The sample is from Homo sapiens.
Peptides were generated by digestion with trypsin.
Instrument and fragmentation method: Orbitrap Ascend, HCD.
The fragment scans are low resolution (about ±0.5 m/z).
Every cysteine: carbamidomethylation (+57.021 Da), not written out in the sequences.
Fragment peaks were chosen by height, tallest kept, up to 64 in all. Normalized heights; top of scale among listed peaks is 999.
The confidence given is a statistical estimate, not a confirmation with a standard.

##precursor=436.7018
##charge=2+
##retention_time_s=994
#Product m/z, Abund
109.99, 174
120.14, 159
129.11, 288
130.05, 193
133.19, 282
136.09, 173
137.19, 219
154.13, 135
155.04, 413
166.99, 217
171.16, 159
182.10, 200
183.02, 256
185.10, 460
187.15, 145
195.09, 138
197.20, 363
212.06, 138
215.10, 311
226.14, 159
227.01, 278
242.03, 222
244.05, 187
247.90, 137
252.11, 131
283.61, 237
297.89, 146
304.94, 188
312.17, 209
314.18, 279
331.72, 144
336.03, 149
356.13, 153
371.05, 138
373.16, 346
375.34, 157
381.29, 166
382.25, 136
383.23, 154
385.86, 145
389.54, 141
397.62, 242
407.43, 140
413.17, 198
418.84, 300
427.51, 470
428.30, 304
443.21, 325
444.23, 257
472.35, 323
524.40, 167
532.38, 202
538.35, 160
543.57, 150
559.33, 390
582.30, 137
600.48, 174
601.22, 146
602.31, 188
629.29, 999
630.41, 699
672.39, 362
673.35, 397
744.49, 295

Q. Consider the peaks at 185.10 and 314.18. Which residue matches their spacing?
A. gap=129.08; residue=glutamate (E); residue mass=129.04

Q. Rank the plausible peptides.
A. ENLSDER(+10.01)
Est. probability: 0.90
Next best: -

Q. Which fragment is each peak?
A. 185.10 [y1] | 226.14 [b2-H2O] | 227.01 [b2-NH3] | 244.05 [b2] | 314.18 [y2] | 427.51 [precursor-H2O²⁺] | 559.33 [b5] | 629.29 [y5]